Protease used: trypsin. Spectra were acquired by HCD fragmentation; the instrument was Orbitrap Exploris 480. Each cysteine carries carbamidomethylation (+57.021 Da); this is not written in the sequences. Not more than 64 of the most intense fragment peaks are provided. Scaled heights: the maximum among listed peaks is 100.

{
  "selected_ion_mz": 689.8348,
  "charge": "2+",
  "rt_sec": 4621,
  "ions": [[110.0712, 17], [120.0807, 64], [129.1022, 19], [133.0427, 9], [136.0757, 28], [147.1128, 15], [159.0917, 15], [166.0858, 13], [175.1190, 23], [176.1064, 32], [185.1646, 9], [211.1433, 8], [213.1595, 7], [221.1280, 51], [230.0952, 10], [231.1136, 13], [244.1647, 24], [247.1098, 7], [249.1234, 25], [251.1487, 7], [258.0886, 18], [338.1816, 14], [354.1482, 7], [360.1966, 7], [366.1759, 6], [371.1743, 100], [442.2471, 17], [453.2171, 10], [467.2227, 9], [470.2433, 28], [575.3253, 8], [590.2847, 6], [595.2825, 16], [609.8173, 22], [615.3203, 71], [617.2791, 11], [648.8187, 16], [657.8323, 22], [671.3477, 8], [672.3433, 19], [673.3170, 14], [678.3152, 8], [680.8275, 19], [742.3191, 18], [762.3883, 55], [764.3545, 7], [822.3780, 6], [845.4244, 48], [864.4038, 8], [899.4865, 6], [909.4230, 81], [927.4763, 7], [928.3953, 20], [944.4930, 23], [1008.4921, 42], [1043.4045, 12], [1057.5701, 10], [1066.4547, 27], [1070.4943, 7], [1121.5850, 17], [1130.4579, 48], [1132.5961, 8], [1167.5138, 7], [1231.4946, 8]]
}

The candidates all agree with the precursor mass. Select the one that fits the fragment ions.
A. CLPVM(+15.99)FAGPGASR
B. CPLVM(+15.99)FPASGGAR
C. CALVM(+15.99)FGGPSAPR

Answer: B
Ion types: b and y; matched: 10 for A, 12 for B and 2 for C.

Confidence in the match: 99%
Fragment ions: 120.0807 F immonium | 133.0427 a1 | 175.1190 y1 | 185.1646 int LV-28 | 211.1433 int PL | 213.1595 int LV | 230.0952 a2 | 247.1098 int VM(+15.99) | 258.0886 b2 | 360.1966 y4 | 371.1743 b3 | 442.2471 a4 | 470.2433 b4 | 609.8173 y12(2+) | 615.3203 y7 | 617.2791 b5 | 657.8323 precursor-64(2+) | 680.8275 precursor-18(2+) | 762.3883 y8 | 845.4244 y9-64 | 909.4230 y9 | 944.4930 y10-64 | 1008.4921 y10 | 1121.5850 y11
Likely interfering peptide: FTSDWM(+15.99)QEYR [z=2] - 249.1234 b2 | 338.1816 y2 | 467.2227 y3 | 595.2825 y4 | 742.3191 y5 | 928.3953 y6 | 1130.4579 y8